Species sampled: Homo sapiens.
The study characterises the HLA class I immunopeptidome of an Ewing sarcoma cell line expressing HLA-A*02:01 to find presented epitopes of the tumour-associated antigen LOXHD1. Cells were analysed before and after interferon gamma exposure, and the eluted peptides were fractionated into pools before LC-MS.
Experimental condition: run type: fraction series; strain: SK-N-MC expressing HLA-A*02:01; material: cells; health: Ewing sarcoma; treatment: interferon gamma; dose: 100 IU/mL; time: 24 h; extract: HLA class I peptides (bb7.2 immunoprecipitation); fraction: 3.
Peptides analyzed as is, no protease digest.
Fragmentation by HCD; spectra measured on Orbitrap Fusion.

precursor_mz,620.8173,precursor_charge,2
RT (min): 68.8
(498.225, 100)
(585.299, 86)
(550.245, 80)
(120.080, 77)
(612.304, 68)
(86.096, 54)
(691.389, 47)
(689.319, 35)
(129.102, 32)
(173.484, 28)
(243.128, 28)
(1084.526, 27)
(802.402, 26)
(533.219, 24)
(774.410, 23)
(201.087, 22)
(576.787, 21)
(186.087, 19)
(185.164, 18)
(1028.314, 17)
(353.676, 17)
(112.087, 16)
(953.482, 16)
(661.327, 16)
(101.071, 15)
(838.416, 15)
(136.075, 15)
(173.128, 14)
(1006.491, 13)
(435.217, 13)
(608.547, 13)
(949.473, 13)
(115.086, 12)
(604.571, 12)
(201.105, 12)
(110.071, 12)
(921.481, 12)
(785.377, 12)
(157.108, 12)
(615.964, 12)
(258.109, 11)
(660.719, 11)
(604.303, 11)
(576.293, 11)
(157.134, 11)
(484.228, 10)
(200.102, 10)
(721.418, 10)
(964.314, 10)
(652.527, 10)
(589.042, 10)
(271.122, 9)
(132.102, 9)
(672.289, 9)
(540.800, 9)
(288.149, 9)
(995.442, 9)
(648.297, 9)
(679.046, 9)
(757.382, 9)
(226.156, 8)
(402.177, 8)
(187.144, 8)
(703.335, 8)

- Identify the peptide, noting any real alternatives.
  RMFDRIFGQA
ID confidence: high, 99%

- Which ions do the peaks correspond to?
  86.10: imm L/I | 101.07: imm Q | 112.09: imm R-NH3 | 120.08: imm F | 186.09: int(GQ) | 200.10: y_2-H2O | 201.09: y_2-NH3 | 258.11: y_3-NH3 | 271.12: b_2-NH3 | 288.15: b_2 | 353.68: b_5²⁺ | 435.22: b_3 | 533.22: b_4-NH3 | 550.25: b_4 | 576.29: b_9²⁺ | 612.30: precursor-NH3²⁺ | 689.32: b_5-NH3 | 691.39: y_6 | 802.40: b_6-NH3 | 949.47: b_7-NH3 | 953.48: y_8 | 1006.49: b_8-NH3 | 1084.53: y_9

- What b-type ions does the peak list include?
  b2, b3, b4, b5 and b9.

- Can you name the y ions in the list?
  y6, y8 and y9.

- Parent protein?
  Long-chain-fatty-acid--CoA ligase 1 (ACSL1, P33121), residues 372 to 381.